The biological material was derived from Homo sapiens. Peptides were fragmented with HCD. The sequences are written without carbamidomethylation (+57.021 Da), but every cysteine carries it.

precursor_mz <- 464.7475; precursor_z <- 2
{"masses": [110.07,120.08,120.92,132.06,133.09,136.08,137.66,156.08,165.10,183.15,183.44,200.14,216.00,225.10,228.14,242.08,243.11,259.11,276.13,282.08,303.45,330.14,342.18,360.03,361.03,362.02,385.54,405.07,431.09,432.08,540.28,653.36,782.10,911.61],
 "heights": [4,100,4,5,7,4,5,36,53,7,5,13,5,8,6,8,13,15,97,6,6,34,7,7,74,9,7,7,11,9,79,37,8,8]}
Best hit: FQLPISSH - confident, 99%
Modifications: none
Molecular formula: C43H65N11O12
Error: -1.0 ppm
Share of listed intensity explained: 60%
Precursor neutral mass: 927.480 Da
Residues whose order the peaks leave open: F1-Q2, P4-I5
Peak labels: 120.08 F immonium | 276.13 b2 | 540.28 y5 | 653.36 y6 | 156.08 y1 | 330.14 y3 | 259.11 b2-NH3 | 243.11 y2 | 225.10 y2-H2O | 110.07 H immonium